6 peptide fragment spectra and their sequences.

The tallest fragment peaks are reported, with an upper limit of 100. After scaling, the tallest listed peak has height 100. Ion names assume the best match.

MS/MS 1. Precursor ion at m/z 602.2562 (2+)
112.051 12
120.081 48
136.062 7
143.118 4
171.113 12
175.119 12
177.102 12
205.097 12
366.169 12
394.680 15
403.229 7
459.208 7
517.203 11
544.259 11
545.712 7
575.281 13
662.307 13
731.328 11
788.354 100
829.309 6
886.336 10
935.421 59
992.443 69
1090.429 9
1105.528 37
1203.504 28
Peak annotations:
  175.12 y1 +R
  403.23 y3 +LD
  575.28 y5 +GD
  662.31 y6 +S
  829.31 y7 +S(ph)
  886.34 y8 +G
  517.20 y9 2+ +F
  1090.43 y10 +G
  545.71 y10 2+
  171.11 b2 +LG
  731.33 y7-H3PO4
  366.17 y7-H3PO4 2+
  788.35 y8-H3PO4
  394.68 y8-H3PO4 2+
  935.42 y9-H3PO4
  992.44 y10-H3PO4
  143.12 a2
  1203.50 p
  177.10 int(GF-CO)
  205.10 int(GF)
  120.08 F immonium
Shortlist:
* LGFGS(ph)SGDLDR (probable)
Error: +0.8 ppm | Cleavages seen: 8 of 10 | Precursor neutral mass: 1202.498 Da

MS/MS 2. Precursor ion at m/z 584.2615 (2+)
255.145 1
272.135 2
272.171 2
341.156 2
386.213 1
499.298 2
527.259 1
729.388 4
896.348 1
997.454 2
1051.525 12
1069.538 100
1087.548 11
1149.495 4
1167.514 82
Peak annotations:
  272.17 y2 +PR
  386.21 y3 +N
  499.30 y4 +I
  729.39 y6 +TE
  272.14 b2 +RD
  896.35 b7
  255.15 y2-NH3
  341.16 b3-H3PO4
  1167.51 p
Shortlist:
* RDS(ph)TEINPR (probable)
Error: +0.3 ppm | Cleavages seen: 5 of 8 | Precursor neutral mass: 1166.508 Da

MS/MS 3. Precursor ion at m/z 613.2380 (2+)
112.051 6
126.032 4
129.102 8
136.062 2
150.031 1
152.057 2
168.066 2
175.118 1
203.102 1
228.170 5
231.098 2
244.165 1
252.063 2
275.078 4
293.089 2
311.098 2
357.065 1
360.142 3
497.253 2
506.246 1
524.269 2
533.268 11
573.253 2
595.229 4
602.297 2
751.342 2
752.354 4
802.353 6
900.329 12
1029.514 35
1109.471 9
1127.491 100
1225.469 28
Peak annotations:
  175.12 y1 +R
  533.27 y5
  228.17 b2 +KV
  602.30 y6-H3PO4
  900.33 y8-H3PO4
  595.23 b5-H3PO4
  1225.47 p
Shortlist:
* KVS(ph)MS(ph)PSSSR (probable)
Error: +0.3 ppm | Cleavages seen: 3 of 9 | Precursor neutral mass: 1224.461 Da

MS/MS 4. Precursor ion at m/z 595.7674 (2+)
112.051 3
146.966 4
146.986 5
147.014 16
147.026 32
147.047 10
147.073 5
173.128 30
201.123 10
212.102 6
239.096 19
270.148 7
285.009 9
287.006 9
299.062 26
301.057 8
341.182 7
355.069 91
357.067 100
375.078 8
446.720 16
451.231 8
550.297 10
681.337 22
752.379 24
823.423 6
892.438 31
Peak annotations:
  451.23 y3 +FER
  550.30 y4 +V
  681.34 y5 +M
  341.18 y5 2+
  752.38 y6 +A
  823.42 y7 +A
  201.12 b2 +SL
  892.44 y8-H3PO4
  446.72 y8-H3PO4 2+
  270.15 b3-H3PO4
  173.13 a2
Shortlist:
* SLS(ph)AAMVFER (confident)
Error: -0.0 ppm | Cleavages seen: 6 of 9 | Precursor neutral mass: 1189.520 Da

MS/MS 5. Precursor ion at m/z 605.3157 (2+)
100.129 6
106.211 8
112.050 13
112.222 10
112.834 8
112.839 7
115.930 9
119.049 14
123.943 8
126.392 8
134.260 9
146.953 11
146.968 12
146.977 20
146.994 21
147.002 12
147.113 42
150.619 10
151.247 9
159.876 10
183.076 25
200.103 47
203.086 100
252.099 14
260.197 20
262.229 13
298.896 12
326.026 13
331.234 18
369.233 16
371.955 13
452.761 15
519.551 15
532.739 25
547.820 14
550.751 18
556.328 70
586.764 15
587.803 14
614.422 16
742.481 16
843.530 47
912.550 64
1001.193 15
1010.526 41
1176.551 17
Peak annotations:
  147.11 y1 +K
  260.20 y2 +I
  331.23 y3 +A
  614.42 y6 +GLL
  742.48 y7 +Q
  843.53 y8 +T
  1010.53 y9 +S(ph)
  200.10 b2 +AQ
  912.55 y9-H3PO4
  183.08 b2-NH3
  556.33 p-H3PO4 2+
Shortlist:
* AQS(ph)TQGLLAIK (probable)
* AQST(ph)QGLLAIK (unlikely)
The peaks do not settle the modification site.
Error: +0.2 ppm | Cleavages seen: 7 of 10 | Precursor neutral mass: 1208.617 Da

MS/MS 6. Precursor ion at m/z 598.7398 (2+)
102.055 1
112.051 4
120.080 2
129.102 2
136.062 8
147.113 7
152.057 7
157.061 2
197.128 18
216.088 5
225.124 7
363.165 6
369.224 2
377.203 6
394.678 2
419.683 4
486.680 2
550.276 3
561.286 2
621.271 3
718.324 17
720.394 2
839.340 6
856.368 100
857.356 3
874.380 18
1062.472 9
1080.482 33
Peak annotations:
  147.11 y1 +K
  377.20 y3 +TE
  621.27 y5 +DE
  718.32 y6 +P
  486.68 y8 2+ +SS(ph)
  225.12 b2 +(pyro)-QL
  129.10 y1-H2O
  874.38 y8-H3PO4
  197.13 a2
  102.06 E immonium
Shortlist:
* (pyro)-QLSS(ph)PDETEK (probable)
* (pyro)-QLS(ph)SPDETEK (unlikely)
The peaks do not settle the modification site.
Error: +0.4 ppm | Cleavages seen: 5 of 9 | Precursor neutral mass: 1195.465 Da

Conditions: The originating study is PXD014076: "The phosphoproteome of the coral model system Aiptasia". Taxonomy: Exaiptasia diaphana. Protease: trypsin. Peaks come from MaxQuant's processed lists, in which most multiply charged fragments are given as 1+.